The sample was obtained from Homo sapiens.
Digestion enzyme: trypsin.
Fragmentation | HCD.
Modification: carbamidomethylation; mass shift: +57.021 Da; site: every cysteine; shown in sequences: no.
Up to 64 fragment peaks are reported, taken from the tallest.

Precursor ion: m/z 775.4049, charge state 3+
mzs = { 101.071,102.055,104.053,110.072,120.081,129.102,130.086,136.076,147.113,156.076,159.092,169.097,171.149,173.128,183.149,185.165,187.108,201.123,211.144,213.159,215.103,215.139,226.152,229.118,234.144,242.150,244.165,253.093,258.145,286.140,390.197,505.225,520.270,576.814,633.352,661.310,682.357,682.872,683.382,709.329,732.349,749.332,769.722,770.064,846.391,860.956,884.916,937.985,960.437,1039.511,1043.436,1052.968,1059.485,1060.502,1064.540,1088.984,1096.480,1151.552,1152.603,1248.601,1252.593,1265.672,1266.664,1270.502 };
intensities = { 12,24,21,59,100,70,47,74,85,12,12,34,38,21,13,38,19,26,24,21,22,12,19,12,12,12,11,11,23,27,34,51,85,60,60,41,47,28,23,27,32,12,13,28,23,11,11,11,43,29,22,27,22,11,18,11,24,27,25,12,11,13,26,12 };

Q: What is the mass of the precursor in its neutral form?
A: 2323.193 Da, calculated as (m/z − 1.00728) × 3.

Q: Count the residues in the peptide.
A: 21 residues in total.

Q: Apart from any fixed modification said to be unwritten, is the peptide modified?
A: Yes, namely deamidation on N18.

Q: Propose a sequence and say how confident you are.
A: VVDHFGRLDILVNNAGVN(+0.98)NEK (fairly confident, 95%)

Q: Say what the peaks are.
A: 147.113: y1; 390.197: y3; 505.225: y4; 661.310: y6; 732.349: y7; 846.391: y8; 960.437: y9; 520.270: b9++; 1152.603: b10; 576.814: b10++; 633.352: b11++; 860.956: b16++; 129.102: y1-H2O; 130.086: y1-NH3; 258.145: y2-H2O; 171.149: a2; 769.722: precursor-NH3+++; 185.165: internal-LV-CO; 187.108: internal-VD-CO; 201.123: internal-LD-CO; 213.159: internal-LV; 215.103: internal-VD; 229.118: internal-LD; 253.093: internal-DH; 102.055: imm E; 110.072: imm H; 120.081: imm F

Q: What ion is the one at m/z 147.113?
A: mz=147.113; ion=y1; description=the last residue (K), charge 1+

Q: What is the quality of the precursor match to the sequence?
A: Using the theoretical m/z of 775.4046, one obtains an error of +0.3 ppm.